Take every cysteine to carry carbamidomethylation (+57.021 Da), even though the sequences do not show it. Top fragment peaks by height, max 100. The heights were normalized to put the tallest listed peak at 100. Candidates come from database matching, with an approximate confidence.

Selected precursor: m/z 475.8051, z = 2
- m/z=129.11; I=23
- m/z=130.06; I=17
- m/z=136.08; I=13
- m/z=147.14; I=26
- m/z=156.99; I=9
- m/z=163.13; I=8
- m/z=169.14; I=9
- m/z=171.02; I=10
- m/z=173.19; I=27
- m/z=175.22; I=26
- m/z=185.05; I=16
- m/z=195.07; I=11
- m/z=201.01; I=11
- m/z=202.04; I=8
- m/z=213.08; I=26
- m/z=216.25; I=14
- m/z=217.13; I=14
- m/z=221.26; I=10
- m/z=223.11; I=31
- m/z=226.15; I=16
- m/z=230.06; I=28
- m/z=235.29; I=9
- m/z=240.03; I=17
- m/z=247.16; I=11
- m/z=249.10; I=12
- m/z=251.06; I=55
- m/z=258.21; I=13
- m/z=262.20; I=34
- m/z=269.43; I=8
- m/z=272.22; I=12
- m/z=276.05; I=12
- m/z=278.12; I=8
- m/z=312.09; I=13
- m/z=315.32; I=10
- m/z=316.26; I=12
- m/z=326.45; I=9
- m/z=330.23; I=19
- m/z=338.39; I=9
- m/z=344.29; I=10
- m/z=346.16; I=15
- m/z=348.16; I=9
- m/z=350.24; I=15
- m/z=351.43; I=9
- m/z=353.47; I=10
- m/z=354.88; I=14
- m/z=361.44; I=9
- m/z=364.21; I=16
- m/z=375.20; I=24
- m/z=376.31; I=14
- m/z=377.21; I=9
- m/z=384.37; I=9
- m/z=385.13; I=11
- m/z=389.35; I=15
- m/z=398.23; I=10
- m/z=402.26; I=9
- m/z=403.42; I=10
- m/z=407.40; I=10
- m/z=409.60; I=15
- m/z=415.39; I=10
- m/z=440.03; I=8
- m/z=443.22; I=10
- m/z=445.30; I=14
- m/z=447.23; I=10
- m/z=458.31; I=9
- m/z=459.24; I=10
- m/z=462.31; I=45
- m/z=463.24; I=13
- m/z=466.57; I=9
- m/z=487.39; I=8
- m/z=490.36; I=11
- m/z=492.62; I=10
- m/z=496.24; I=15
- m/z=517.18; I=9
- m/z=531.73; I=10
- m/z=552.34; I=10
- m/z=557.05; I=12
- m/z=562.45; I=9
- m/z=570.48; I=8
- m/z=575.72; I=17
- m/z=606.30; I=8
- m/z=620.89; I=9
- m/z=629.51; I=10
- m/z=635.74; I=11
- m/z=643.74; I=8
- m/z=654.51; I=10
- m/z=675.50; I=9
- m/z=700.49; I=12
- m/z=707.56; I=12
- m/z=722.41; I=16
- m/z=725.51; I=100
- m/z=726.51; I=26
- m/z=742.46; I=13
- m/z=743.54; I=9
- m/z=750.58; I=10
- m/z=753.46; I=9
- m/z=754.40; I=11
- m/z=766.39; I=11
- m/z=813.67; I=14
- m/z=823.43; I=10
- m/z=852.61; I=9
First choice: HILVVLEK, almost certain, 98%
Modified residues: none; Elemental formula: C45H79N11O11; Explained intensity: 16%; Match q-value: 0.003
What each peak is: y(1) at 147.14 | a(2) at 223.11 | b(2) at 251.06 | y(2) at 276.05 | b(3)-H2O at 346.16 | b(3) at 364.21 | y(3) at 389.35 | b(4)-H2O at 445.30 | b(5) at 562.45 | b(6) at 675.50 | y(6) at 700.49 | y(7) at 813.67

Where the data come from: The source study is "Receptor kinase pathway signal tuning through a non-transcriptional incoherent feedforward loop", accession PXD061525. The sample under study is from Arabidopsis thaliana. Sample conditions: treatment: CLE45 peptide; material: roots; dose: 20 nM; time: 3 h treatment; extract: anti-GFP immunoprecipitate, gel lane 15-250 kDa. Proteolysis: trypsin. Recorded on Orbitrap Fusion. Fragment masses are of low resolution, good to about 0.5 m/z.